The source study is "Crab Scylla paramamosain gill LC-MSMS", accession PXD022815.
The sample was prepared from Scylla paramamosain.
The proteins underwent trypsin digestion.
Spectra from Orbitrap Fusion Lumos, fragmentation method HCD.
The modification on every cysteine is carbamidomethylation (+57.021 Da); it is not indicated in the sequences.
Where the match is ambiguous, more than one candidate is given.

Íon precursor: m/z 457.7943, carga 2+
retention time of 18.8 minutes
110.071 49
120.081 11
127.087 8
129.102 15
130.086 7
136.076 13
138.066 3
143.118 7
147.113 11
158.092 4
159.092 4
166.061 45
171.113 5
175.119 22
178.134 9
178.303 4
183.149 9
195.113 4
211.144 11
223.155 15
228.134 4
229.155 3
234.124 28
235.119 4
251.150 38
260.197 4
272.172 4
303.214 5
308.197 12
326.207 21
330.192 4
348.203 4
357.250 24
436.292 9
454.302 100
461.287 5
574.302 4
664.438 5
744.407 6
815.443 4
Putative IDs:
1) HLPPILPK 55%
2) HLPIPLPK 35%
Neutral mass: 913.574 Da
Annotation for the leading candidate:
147.113	y1
357.250	y3
664.438	y6
251.150	b2
348.203	b3
129.102	y1-18
130.086	y1-17
330.192	b3-18
223.155	a2
308.197	int LPP
110.071	immonium H